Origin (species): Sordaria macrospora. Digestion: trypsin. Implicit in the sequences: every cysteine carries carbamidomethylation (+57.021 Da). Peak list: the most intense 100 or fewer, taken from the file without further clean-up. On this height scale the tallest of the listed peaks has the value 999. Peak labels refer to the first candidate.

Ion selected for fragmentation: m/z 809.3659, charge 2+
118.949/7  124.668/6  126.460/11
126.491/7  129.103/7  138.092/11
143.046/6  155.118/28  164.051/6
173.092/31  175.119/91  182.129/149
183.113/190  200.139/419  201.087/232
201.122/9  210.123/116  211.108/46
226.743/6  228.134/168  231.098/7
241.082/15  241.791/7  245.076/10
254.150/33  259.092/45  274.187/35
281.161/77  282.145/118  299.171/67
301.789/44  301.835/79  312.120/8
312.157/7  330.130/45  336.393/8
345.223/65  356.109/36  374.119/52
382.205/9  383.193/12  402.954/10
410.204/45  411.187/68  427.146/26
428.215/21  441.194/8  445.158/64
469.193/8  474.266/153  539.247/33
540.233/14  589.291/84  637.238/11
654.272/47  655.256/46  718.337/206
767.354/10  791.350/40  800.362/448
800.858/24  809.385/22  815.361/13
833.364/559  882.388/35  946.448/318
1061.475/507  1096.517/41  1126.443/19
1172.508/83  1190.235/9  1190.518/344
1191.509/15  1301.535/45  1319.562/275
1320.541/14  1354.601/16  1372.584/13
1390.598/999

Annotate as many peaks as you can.
175.12 y1 | 274.19 y2 | 345.22 y3 | 474.27 y4 | 589.29 y5 | 718.34 y6 | 833.36 y7 | 946.45 y8 | 1061.48 y9 | 1190.52 y10 | 1319.56 y11 | 1390.60 y12 | 228.13 b2 | 299.17 b3 | 428.22 b4 | 815.36 y7-H2O | 1172.51 y10-H2O | 1372.58 y12-H2O | 210.12 b2-H2O | 211.11 b2-NH3 | 281.16 b3-H2O | 282.15 b3-NH3 | 410.20 b4-H2O | 411.19 b4-NH3 | 539.25 b5-H2O | 540.23 b5-NH3 | 654.27 b6-H2O | 655.26 b6-NH3 | 767.35 b7-H2O | 882.39 b8-H2O | 200.14 a2 | 800.36 precursor-H2O++ | 173.09 int AE-CO | 201.09 int AE | 231.10 int EE-CO | 241.08 int EE-H2O | 245.08 int ED | 259.09 int EE | 312.12 int AEE-H2O | 330.13 int AEE | 356.11 int EED-H2O | 374.12 int EED | 445.16 int AEED | 800.86 precursor-H2O++ 13C

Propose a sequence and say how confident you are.
QVAEEDIDEDEAVR
Confidence: 0.99
Alternative assignments: none in contention

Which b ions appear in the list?
b2, b3 and b4.

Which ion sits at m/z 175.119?
m/z 175.119 is due to y1, that is, the last residue (R), charge 1+.

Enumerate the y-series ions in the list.
y1, y2, y3, y4, y5, y6, y7, y8, y9, y10, y11 and y12.

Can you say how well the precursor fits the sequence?
Calculated m/z: 809.3656; error: +0.4 ppm.